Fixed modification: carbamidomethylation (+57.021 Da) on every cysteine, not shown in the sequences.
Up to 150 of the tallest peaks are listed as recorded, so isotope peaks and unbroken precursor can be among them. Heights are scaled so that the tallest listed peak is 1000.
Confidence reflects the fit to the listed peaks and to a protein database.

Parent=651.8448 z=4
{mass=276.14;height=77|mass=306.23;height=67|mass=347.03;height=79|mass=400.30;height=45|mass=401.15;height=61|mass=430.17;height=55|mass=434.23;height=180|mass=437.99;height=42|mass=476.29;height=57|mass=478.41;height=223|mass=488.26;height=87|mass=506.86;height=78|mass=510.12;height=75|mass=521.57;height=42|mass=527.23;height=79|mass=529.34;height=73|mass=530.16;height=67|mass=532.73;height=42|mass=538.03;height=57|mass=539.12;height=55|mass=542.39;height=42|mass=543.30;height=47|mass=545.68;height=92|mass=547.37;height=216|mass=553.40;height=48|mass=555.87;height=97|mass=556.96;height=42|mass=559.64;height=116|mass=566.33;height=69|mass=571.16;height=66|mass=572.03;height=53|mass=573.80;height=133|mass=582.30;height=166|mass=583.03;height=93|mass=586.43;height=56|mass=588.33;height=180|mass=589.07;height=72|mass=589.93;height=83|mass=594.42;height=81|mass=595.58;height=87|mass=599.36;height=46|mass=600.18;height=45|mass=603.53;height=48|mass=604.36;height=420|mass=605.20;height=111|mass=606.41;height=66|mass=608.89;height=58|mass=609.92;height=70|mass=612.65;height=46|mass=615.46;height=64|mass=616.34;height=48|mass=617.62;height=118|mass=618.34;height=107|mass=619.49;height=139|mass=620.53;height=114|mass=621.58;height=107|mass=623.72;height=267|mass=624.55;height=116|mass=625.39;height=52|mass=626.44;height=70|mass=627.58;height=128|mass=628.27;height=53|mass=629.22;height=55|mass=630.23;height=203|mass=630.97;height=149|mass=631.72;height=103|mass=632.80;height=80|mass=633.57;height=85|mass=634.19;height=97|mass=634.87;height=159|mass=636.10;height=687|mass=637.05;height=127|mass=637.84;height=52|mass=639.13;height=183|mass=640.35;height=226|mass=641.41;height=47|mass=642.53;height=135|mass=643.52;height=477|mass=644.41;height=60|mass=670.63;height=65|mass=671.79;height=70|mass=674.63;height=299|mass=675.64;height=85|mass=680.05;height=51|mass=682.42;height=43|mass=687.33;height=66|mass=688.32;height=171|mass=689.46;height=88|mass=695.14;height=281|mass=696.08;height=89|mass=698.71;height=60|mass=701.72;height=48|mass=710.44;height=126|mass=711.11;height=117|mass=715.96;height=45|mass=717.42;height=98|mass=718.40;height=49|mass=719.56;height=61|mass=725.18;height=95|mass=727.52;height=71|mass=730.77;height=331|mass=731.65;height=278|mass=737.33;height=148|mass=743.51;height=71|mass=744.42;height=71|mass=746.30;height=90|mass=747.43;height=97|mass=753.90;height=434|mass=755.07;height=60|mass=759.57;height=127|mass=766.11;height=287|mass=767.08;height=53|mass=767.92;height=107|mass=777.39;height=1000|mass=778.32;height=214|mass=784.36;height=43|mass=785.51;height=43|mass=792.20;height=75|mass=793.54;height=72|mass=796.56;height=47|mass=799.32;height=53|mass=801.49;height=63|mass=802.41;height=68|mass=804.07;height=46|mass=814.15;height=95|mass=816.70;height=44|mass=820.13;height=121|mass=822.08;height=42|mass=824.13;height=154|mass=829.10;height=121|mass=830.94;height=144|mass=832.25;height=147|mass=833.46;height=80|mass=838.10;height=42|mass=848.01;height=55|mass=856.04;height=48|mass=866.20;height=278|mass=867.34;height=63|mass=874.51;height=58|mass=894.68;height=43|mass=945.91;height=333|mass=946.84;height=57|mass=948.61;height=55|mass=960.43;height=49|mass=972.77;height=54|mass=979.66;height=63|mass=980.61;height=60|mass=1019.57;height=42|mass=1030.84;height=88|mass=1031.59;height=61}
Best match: M[Oxidation]QAEAQAKAEAAAAAGVAFLAENAKR (very strong, 99%)
Mods: oxidation on M1 | Theoretical neutral mass: 2603.3126 Da | Error: +14.4 ppm | Intensity explained: 23% | Cleavages seen: 14 of 25 | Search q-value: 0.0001 | Order not fixed by the main ion series: M1-Q2, Q6-A7, A9-E10, A13-A18, N23-R26
Fragment assignments:
488.26: y4
617.62: y5 +E
688.32: y6 +A
801.49: y7 +L
948.61: y8 +F
695.14: y14(2+)
730.77: y15(2+) +A
766.11: y16(2+) +A
866.20: y18(2+) +AE
753.90: y23(3+)
777.39: y24(3+) +A
276.14: b2 +M[Oxidation]Q
476.29: b4 +AE
547.37: b5 +A
746.30: b7 +QA
874.51: b8 +K
829.10: b18(2+)
820.13: b18-H2O(2+) or y25(3+)
689.46: y6 M+1

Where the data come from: Experimental condition: organism: Azotobacter chroococcum; strain: NCIMB 8003; material: cells. Protease used: trypsin. Fragmentation by CID; spectra measured on Orbitrap Fusion. Fragment tolerance: 0.5 m/z.